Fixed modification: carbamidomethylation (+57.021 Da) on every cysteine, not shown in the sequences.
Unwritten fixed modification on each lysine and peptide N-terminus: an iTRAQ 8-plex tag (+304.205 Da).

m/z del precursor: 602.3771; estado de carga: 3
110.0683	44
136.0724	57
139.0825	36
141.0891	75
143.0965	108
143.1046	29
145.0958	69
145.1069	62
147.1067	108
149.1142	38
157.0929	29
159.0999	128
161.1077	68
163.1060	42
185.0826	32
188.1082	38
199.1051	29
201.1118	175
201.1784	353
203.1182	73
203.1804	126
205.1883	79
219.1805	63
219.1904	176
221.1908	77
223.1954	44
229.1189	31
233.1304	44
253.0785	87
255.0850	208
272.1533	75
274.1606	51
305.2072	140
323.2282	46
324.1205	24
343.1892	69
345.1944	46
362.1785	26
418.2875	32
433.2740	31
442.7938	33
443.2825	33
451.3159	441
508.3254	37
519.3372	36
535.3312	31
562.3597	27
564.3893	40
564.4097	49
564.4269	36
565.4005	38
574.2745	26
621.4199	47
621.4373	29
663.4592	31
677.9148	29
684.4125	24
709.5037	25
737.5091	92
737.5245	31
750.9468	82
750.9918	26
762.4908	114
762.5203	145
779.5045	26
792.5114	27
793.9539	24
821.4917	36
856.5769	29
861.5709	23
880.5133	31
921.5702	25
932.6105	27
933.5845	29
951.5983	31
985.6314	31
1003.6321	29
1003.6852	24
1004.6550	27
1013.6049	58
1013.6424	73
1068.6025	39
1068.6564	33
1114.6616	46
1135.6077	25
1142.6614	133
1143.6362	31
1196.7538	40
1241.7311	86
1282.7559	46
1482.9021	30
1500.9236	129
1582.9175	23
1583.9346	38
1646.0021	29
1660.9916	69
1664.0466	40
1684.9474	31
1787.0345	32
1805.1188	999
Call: KFEEVLK
Assignment confidence: good, 95%
Theoretical neutral mass: 1804.1226 Da
Explained intensity: 29%
Bond coverage: 6 of 6
Observed mass: 1804.109 Da
Assignments:
y1+: 451.3159
y2+: 564.4097
y3+: 663.4592
y4+: 792.5114
y5+: 921.5702
b1+: 737.5091
b2++: 442.7938
b4+: 1142.6614
b5+: 1241.7311
b6++: 677.9148
a2+: 856.5769
a3+: 985.6314
a4+: 1114.6616
parent+: 1805.1188

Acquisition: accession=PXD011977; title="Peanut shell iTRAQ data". Sample organism: Arachis hypogaea. The protein sample was treated with trypsin for digestion. Recorded on TripleTOF 5600.